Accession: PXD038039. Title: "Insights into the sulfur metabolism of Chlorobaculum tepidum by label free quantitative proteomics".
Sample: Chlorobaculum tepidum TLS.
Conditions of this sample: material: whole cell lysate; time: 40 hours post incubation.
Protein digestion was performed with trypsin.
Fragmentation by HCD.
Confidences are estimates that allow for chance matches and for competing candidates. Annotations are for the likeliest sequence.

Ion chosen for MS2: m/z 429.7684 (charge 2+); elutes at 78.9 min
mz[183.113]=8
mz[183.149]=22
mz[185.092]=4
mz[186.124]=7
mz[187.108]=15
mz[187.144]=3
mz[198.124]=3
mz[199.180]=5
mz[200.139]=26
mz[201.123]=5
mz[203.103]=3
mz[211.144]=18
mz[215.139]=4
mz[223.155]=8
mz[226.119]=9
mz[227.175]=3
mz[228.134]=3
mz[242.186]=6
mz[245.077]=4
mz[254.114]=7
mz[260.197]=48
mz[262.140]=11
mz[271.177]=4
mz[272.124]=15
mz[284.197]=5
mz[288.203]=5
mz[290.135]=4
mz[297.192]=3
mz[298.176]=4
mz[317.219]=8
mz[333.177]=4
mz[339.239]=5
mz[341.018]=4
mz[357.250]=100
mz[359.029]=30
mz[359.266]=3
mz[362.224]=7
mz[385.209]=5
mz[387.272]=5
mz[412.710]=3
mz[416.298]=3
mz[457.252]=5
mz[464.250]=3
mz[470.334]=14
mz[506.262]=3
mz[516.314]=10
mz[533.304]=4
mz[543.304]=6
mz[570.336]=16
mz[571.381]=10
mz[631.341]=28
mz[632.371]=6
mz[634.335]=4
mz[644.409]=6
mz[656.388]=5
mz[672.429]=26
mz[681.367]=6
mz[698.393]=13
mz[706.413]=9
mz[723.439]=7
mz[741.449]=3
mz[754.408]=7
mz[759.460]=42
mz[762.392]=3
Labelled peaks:
ion	m/z
y2 +IK	260.197
y3 +P	357.250
y4 +L	470.334
y5 +T	571.381
y6 +T	672.429
y7 +S	759.460
b2 +VS	187.108
y2-H2O	242.186
y3-H2O	339.239
y7-H2O	741.449
internal-STT-H2O	272.124
internal-STT	290.135
Proposed sequence: VSTTLPIK - near certain, 99%
Modifications: none; Calculated mass: 857.5222 Da; Cleavages seen: 6 of 7; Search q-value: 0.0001; Source protein: Glutamate synthase [NADPH] large chain (gltB, Q8KFC6); Position in protein: 1267-1274; Organism: Chlorobaculum tepidum